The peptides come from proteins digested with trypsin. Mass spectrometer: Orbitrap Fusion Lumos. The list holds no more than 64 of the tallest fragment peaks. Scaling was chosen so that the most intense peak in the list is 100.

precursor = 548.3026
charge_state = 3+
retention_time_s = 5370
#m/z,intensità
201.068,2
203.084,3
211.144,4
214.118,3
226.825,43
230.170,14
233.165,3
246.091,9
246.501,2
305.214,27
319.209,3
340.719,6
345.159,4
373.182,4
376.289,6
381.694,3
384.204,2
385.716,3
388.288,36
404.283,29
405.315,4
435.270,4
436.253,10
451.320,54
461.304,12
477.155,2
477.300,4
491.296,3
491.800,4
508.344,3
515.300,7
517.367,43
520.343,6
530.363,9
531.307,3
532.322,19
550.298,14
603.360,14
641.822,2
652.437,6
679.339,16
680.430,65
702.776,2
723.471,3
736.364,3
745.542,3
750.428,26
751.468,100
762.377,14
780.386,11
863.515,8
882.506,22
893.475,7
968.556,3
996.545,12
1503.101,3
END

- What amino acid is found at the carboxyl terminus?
  R, arginine.

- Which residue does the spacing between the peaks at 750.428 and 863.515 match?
  A residue mass of 113.084, that of leucine or isoleucine (L/I), matches the observed gap of 113.087.

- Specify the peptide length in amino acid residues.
  It contains 11 residues.

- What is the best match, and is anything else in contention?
  (+304.21)-MNETLFAPLFR
Probability correct: 99%
Close rivals: none in contention

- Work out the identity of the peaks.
  305.214 is cleaved tag, 750.428 is y6, 532.322 is y4, 679.339 is b3, 603.360 is y5, 762.377 is b4-H2O, 550.298 is b2, 780.386 is b4, 436.253 is b1, 863.515 is y7, 893.475 is b5, 515.300 is y4-NH3, 435.270 is y3

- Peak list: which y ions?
  y3, y4, y5, y6 and y7.

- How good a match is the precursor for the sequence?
  From the calculated m/z, 548.3031, an error of -0.8 ppm follows.

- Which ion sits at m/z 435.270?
  The peak at m/z 435.270 comes from y3, that is, the last 3 residues (LFR), charge 1+.

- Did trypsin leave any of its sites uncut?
  No missed cleavages.